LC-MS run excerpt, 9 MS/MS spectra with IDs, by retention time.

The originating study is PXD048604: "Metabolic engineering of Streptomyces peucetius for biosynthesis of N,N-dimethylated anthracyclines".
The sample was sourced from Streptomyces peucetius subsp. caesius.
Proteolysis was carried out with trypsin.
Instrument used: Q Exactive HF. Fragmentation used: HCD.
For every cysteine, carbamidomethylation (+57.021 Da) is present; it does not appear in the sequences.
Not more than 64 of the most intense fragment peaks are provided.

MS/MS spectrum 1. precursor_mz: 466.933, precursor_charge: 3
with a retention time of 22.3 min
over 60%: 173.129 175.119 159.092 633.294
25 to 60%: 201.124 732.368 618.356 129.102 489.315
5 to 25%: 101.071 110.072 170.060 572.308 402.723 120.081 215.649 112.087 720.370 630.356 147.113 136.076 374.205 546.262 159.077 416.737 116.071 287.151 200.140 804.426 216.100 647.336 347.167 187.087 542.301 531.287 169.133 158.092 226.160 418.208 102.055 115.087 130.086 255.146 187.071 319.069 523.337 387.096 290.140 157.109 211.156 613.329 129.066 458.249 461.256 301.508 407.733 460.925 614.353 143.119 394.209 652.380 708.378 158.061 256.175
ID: RVPLGESTEVRR (90%)
Marked peaks: 102.055: E immonium | 112.087: R-NH3 immonium | 120.081: b2-NH3++ | 157.109: y1-H2O | 158.092: y1-NH3 | 175.119: y1 | 215.649: y3++ | 256.175: b2 | 374.205: y6++ | 460.925: precursor-H2O+++ | 461.256: precursor-NH3+++ | 523.337: b5 | 542.301: y4-NH3 | 572.308: y10++ | 613.329: y11-NH3++ | 652.380: b6

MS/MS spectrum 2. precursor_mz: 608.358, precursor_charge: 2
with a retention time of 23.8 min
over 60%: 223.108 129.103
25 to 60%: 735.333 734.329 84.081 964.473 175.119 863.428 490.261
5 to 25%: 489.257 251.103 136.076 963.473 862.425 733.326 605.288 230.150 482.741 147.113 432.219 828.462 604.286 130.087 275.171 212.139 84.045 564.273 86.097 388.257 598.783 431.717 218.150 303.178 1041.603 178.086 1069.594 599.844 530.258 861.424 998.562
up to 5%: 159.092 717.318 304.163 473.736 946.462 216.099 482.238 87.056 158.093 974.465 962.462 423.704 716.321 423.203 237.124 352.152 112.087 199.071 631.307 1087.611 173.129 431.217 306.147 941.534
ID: KRTELAELGAK (85%)
Marked peaks: 84.045: E-H2O immonium | 84.081: K-NH3 immonium | 86.097: L/I immonium | 112.087: R-NH3 immonium | 129.103: y1-H2O | 130.087: y1-NH3 | 147.113: y1 | 218.150: y2 | 275.171: y3 | 388.257: y4 | 599.844: precursor-NH3++ | 828.462: b7 | 941.534: b8 | 998.562: b9 | 1041.603: a10 | 1069.594: b10 | 1087.611: y10

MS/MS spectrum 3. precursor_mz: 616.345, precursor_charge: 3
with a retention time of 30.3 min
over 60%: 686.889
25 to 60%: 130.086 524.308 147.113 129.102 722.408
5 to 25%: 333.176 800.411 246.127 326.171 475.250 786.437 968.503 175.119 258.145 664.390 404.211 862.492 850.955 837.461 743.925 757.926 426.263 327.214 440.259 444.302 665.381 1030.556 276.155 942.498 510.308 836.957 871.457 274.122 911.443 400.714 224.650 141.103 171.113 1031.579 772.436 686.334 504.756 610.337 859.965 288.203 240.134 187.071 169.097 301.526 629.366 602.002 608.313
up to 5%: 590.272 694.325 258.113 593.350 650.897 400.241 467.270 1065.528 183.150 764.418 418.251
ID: SRRPLAPTPAPLDAAGEK (99%)
Marked peaks: 129.102: y1-H2O | 130.086: y1-NH3 | 141.103: internal-AP-CO | 147.113: y1 | 169.097: internal-AP | 187.071: internal-DA | 258.145: y2-H2O | 276.155: y2 | 326.171: internal-PLD | 333.176: y3 | 400.241: b3 | 400.714: y8++ | 404.211: y4 | 440.259: b8++ | 475.250: y5 | 524.308: b10++ | 590.272: y6 | 593.350: b5-NH3 | 610.337: precursor-H2O+++ | 629.366: b12++ | 664.390: b6-NH3 | 686.334: y7-NH3 | 686.889: b13++ | 722.408: b14++ | 757.926: b15++ | 786.437: b16++ | 800.411: y8 | 850.955: b17++ | 862.492: b8-NH3 | 871.457: y9 | 968.503: y10

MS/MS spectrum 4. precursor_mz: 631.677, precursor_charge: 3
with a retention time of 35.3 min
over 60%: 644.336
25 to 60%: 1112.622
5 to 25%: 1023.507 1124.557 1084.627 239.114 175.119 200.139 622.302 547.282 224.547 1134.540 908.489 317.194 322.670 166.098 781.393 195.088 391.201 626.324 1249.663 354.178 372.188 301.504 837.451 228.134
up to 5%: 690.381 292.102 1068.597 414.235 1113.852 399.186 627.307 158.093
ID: NLNVRPVFTAHPTEAAR (90%)
Marked peaks: 158.093: y1-NH3 | 175.119: y1 | 200.139: a2 | 228.134: b2 | 317.194: y3 | 322.670: y6++ | 391.201: y7++ | 399.186: internal-PTEA | 547.282: y5 | 626.324: y6-H2O | 627.307: y6-NH3 | 644.336: y6 | 781.393: y7 | 1084.627: a10 | 1112.622: b10 | 1249.663: b11

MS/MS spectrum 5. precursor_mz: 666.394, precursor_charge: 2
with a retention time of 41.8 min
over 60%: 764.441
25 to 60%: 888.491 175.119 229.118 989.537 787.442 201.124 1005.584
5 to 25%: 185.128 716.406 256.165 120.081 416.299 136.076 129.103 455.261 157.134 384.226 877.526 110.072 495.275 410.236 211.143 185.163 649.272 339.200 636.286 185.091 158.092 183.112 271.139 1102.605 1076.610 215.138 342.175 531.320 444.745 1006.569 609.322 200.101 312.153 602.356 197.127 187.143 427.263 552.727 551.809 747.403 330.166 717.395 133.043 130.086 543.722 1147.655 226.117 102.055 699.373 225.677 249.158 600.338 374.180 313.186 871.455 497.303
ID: LAAAGALPGGPAPLR (99%)
Marked peaks: 157.134: a2 | 158.092: y1-NH3 | 175.119: y1 | 185.128: b2 | 200.101: internal-AAG | 226.117: internal-GPA | 256.165: b3 | 271.139: internal-AAAG | 313.186: internal-AGAL | 339.200: internal-GALP | 384.226: b5 | 427.263: a6 | 455.261: b6 | 764.441: y8 | 877.526: y9 | 1005.584: y11 | 1147.655: y13

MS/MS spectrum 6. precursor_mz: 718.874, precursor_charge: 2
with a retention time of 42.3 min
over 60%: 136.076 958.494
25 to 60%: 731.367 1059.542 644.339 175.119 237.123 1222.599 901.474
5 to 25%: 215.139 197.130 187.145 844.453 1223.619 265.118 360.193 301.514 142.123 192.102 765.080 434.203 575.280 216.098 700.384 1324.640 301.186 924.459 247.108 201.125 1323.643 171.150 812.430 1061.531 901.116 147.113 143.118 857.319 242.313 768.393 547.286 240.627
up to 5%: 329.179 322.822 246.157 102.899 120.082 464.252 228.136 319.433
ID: ITYTGGLSPLGSDR (99%)
Marked peaks: 136.076: Y immonium | 175.119: y1 | 187.145: a2 | 197.130: b2-H2O | 201.125: internal-LS | 215.139: b2 | 216.098: internal-TGG | 228.136: internal-GGL | 237.123: internal-TY-CO | 247.108: internal-TY-H2O | 265.118: internal-TY | 329.179: internal-TGGL | 360.193: b3-H2O | 434.203: y4 | 547.286: y5 | 575.280: b6-H2O | 644.339: y6 | 731.367: y7 | 844.453: y8 | 901.474: y9 | 958.494: y10 | 1059.542: y11 | 1222.599: y12 | 1323.643: y13 | 1324.640: y13 isotope

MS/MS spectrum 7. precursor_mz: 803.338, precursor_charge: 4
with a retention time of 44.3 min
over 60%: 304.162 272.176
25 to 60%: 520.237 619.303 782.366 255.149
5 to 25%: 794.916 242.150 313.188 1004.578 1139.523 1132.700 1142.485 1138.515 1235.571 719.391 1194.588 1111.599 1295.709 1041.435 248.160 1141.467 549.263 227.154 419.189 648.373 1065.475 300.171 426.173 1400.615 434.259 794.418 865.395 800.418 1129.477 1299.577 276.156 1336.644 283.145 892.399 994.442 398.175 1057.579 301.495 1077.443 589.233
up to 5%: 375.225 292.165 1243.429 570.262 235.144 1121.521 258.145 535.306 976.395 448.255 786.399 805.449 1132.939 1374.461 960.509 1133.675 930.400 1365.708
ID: WISSNHYDCSYEMHTGLAEM[Oxidation]YVTDER (90%)
Marked peaks: 242.150: internal-GLA | 272.176: a2 | 300.171: b2 | 304.162: y2 | 419.189: y3 | 426.173: internal-SSNH | 520.237: y4 | 570.262: b5-H2O | 619.303: y5 | 782.366: y6 | 994.442: y8-CH4SO | 1041.435: b17++ | 1129.477: y9 | 1141.467: b19++ | 1299.577: y11 | 1336.644: y12-CH4SO

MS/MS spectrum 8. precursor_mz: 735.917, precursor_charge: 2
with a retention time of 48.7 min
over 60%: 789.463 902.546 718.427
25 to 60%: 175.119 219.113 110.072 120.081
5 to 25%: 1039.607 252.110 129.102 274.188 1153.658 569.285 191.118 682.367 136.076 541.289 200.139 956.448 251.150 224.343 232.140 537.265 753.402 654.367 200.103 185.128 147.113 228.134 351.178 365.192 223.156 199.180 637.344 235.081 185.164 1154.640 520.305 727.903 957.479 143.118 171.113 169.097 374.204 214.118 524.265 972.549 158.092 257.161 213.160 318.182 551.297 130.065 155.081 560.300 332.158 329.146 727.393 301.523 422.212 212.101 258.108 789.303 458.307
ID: FAVNHLAPYALVR (99%)
Marked peaks: 110.072: H immonium | 120.081: F immonium | 136.076: Y immonium | 143.118: internal-AV-CO | 158.092: y1-NH3 | 169.097: internal-AP | 171.113: internal-AV | 175.119: y1 | 185.128: internal-LA | 185.164: internal-LV-CO | 191.118: a2 | 213.160: internal-LV | 214.118: internal-VN | 219.113: b2 | 223.156: internal-HL-CO | 251.150: internal-HL | 252.110: internal-NH | 257.161: y2-NH3 | 274.188: y2 | 318.182: b3 | 332.158: internal-APY | 351.178: internal-VNH | 365.192: internal-NHL | 422.212: internal-AVNH | 458.307: y4 | 520.305: y9++ | 541.289: a5 | 569.285: b5 | 682.367: b6 | 718.427: y6 | 753.402: b7 | 789.463: y7 | 902.546: y8 | 1039.607: y9 | 1153.658: y10

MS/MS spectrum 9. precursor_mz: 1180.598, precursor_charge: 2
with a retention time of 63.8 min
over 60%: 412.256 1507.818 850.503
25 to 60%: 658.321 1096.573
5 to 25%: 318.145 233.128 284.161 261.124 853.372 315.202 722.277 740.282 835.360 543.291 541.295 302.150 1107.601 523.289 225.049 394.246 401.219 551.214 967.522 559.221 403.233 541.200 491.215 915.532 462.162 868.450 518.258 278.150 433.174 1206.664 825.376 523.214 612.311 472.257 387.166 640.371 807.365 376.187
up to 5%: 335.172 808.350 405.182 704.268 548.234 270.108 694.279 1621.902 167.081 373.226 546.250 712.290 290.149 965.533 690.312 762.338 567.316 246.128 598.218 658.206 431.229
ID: SGYDGPYLPGFVAADPIVEPPAK (90%)
Marked peaks: 233.128: internal-PY-CO | 261.124: internal-PY | 270.108: internal-DGP | 302.150: internal-PGF | 315.202: y3 | 318.145: internal-GPY | 394.246: y4-H2O | 401.219: internal-PGFV | 412.256: y4 | 431.229: internal-GPYL | 433.174: internal-YDGP | 462.162: b5-H2O | 472.257: internal-PGFVA | 523.289: y5-H2O | 541.295: y5 | 543.291: internal-PGFVAA | 559.221: b6-H2O | 640.371: y6 | 712.290: a7 | 722.277: b7-H2O | 740.282: b7 | 825.376: a8 | 835.360: b8-H2O | 850.503: y8 | 853.372: b8 | 965.533: y9 | 1107.601: y11 | 1206.664: y12 | 1507.818: y15